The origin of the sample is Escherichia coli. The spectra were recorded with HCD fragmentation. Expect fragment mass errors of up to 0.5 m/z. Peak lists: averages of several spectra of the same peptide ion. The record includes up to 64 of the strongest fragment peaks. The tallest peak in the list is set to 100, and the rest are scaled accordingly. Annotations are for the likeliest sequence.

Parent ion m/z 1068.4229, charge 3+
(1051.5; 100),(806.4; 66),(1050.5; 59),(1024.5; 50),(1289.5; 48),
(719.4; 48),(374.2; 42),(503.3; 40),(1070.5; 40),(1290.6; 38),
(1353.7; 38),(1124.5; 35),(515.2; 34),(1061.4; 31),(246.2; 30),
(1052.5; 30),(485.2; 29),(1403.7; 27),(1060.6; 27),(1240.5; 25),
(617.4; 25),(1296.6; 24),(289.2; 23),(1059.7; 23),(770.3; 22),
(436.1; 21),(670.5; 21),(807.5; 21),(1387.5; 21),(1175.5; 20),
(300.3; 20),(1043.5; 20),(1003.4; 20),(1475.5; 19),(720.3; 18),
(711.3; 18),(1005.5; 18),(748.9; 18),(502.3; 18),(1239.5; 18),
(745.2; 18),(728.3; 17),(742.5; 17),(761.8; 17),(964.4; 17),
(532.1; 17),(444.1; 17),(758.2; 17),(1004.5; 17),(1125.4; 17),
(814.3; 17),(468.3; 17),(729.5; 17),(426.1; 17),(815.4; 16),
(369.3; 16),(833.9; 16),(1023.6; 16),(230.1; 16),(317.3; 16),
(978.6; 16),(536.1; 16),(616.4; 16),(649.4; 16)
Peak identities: 246.2 y2+ +AR; 374.2 y3+ +Q; 503.3 y4+ +E; 719.4 y6+ +SE; 806.4 y7+ +S; 1124.5 y10+ +GNM[Oxidation]; 1239.5 y11+ +N[Deamidated]; 1296.6 y12+ +G; 1353.7 y13+ +G; 502.3 b5+; 369.3 b4-H2O+; 758.2 b8-NH3+; 814.3 b9-H2O+; 485.2 b5-NH3+ or y4-H2O+; 720.3 y6+ iso1; 807.5 y7+ iso1; 1125.4 y10+ iso1
First choice: NASNDGSEGMLGAGTGMDANGGN[Deamidated]GNM[Oxidation]SSEEQAR
Assignment confidence: 85%
Alternative assignments: NASNDGSEGMLGAGTGMDANGGNGN[Deamidated]M[Oxidation]SSEEQAR [5%]
The fragments leave the site open.
PTMs: deamidation on N23 and oxidation on M26 | Elemental formula: C119H191N41O57S3 | Share of listed intensity explained: 30% | Bonds covered: 10 of 32 | Source protein: Peptidoglycan-associated lipoprotein (pal, P0A912)